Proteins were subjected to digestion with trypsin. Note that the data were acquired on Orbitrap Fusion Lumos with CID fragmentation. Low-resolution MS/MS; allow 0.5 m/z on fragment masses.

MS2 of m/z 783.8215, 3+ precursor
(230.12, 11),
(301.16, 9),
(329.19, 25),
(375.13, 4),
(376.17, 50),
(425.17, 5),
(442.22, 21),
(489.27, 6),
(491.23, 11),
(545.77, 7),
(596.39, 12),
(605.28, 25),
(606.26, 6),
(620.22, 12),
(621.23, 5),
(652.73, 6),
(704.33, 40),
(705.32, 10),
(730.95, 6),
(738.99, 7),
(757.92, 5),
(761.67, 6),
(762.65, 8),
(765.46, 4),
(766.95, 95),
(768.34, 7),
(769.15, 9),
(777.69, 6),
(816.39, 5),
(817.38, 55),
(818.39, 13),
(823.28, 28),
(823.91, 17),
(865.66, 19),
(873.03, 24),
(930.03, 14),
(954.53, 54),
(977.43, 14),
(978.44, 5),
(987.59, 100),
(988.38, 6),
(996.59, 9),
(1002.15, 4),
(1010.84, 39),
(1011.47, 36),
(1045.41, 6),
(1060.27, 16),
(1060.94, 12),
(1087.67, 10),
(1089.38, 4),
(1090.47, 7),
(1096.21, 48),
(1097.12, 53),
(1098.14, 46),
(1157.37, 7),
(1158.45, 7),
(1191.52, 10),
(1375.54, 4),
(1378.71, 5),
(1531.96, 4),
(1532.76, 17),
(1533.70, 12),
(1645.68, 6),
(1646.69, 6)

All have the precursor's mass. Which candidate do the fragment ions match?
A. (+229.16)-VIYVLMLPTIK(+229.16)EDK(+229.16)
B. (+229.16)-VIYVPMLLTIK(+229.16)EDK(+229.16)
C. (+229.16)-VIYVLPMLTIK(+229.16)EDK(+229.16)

It is C, (+229.16)-VIYVLPMLTIK(+229.16)EDK(+229.16).

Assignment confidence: 99%
Fragment ions: 987.59 is b13 2+ | 766.95 is y9 2+ | 817.38 is b5 | 954.53 is y12 2+ | 376.17 is y1 | 704.33 is b4 | 1010.84 is y13 2+ | 823.28 is y10 2+ | 605.28 is b3 | 329.19 is b1 | 873.03 is y11 2+ | 442.22 is b2 | 865.66 is b11 2+ | 1532.76 is y9 | 977.43 is y4 | 930.03 is b12 2+ | 818.39 is b5 isotope | 596.39 is y6 2+ | 1533.70 is y9 isotope | 620.22 is y3 | 491.23 is y2 | 1191.52 is y6 | 705.32 is b4 isotope | 301.16 is a1 | 545.77 is y5 2+ | 1090.47 is y5 | 652.73 is y7 2+ | 489.27 is y4 2+ | 777.69 is parent-H2O 3+ | 606.26 is b3 isotope | 1045.41 is b7 | 425.17 is b2-NH3 | 621.23 is y3 isotope | 757.92 is y9-H2O 2+ | 1002.15 is y13-H2O 2+